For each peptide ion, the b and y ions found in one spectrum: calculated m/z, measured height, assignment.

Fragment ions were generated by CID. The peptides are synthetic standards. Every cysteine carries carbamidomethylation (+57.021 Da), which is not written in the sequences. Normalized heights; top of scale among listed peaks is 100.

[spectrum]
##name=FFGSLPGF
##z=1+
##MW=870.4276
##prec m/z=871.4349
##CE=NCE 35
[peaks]
552.282 100% b5
320.160 51% y3
433.245 13% y4
706.356 11% b7
352.166 7% b3
295.144 6% b2
577.298 6% y6
439.198 5% b4
649.334 3% b6
724.366 3% y7

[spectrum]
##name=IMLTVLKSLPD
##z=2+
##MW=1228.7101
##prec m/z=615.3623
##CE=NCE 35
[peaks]
999.627 100% b9
231.098 59% y2
672.393 51% y6
558.332 40% b5
559.309 39% y5
985.593 29% y9
872.509 22% y8
771.461 15% y7
548.844 14% b10 2+
671.416 11% b6
245.132 9% b2
358.216 6% b3
459.264 6% b4
799.511 6% b7
886.543 5% b8
493.300 4% y9 2+
431.214 3% y4
344.182 2% y3
500.317 2% b9 2+
1116.633 1% y10

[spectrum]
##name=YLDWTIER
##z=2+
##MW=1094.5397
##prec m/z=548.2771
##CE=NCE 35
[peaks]
819.400 100% y6
277.155 27% b2
518.293 24% y4
704.373 22% y5
392.182 19% b3
417.246 11% y3
578.261 6% b4
304.162 5% y2
679.309 4% b5
932.484 4% y7
175.119 2% y1
792.393 2% b6
466.745 1% y7 2+
921.435 1% b7

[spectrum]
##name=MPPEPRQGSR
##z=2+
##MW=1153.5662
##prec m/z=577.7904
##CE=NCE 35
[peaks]
350.696 100% y6 2+
512.270 59% y9 2+
700.385 51% y6
463.744 41% y8 2+
455.196 33% b4
829.427 18% y7
926.480 18% y8
552.249 15% b5
980.462 15% b9
175.119 10% y1
447.231 10% y4
229.101 8% b2
319.172 5% y3
326.153 5% b3
490.735 5% b9 2+
603.332 5% y5
708.350 5% b6
262.151 3% y2

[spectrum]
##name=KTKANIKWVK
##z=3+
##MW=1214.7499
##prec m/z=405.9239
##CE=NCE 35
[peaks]
394.245 100% y6 2+
544.335 51% y9 2+
493.811 15% y8 2+
535.329 14% b9 2+
432.261 5% y3
147.113 4% y1
485.795 4% b8 2+
543.325 4% b5
560.355 4% y4
358.245 3% b3
858.520 3% y7
230.150 2% b2
429.282 2% b4
656.409 2% b6
337.223 1% y5 2+